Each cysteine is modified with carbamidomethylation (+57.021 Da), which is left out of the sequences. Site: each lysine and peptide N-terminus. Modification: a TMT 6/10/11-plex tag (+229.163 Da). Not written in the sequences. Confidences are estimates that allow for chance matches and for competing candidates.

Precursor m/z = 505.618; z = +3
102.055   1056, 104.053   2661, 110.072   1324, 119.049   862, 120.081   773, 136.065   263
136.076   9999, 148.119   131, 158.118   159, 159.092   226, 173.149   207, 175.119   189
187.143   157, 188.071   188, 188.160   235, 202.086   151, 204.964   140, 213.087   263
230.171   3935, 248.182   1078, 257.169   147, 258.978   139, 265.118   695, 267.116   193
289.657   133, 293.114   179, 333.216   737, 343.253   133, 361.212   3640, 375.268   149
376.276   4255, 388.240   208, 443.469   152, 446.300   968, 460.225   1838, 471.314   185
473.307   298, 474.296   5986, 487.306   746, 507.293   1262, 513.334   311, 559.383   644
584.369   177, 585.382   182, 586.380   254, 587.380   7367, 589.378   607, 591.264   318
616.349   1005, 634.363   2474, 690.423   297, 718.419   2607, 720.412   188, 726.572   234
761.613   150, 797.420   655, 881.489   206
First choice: MILMYEEK
Posterior probability: 99%
Mods: only the fixed ones
Formula: C63[13C]8H117N11[15N]2O18S2
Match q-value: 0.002
Protein's organism: Homo sapiens
Neutral mass: 1513.832 Da
Fragment assignments: Imm-E (102.055), Imm-M (104.053), Imm-Y (136.076), tag ion (230.171), YE-CO internal (265.118), YE internal (293.114), a1 (333.216), b1 (361.212), y1 (376.276), a2 (446.300), b2 (474.296), y2-H2O (487.306), a3 (559.383), b3 (587.380), y3-H2O (616.349), y3 (634.363), a4 (690.423), b4 (718.419), y4 (797.420), b5 (881.489)

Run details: Taxon: Homo sapiens. The sample: run type: fraction series; material: synovial tissue; mixed groups: rheumatoid arthritis pools and osteoarthritis pools; extract: high pH reversed-phase peptide fraction. The digesting enzyme was trypsin. The instrument was Q Exactive, and the fragmentation method was HCD.